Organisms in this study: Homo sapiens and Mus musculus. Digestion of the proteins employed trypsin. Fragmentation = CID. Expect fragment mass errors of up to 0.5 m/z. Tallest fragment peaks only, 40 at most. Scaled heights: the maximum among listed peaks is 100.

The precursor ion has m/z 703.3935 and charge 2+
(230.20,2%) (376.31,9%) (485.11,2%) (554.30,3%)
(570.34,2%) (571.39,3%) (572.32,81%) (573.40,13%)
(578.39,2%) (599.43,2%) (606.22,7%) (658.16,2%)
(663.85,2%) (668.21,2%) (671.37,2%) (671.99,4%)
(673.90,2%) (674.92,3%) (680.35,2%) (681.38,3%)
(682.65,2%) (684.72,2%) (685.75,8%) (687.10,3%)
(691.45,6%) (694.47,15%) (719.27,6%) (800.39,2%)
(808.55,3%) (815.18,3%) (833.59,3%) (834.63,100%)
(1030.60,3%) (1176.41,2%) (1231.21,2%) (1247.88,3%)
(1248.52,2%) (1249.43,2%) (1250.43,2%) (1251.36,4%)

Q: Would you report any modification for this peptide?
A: Yes, list a TMT 6/10/11-plex tag on the N-terminus, carbamidomethylation on C2 and a TMT 6/10/11-plex tag on K8.

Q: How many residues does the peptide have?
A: Peptide length = 8 residues.

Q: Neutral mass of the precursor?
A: The m/z less the proton mass (1.00728), all multiplied by 2, is 1404.772 Da.

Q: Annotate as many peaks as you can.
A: [(376.31, "y1+"), (554.30, "y3-H2O+"), (572.32, "y3+"), (573.40, "y3+ isotope"), (578.39, "a3+"), (606.22, "b3+"), (691.45, "a4+"), (694.47, "p-H2O++"), (719.27, "b4+"), (800.39, "y5+"), (834.63, "b5+"), (1030.60, "b7+")]

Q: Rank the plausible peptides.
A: (tmt)-SC(cam)EIDPVK(tmt)
Posterior probability: 98%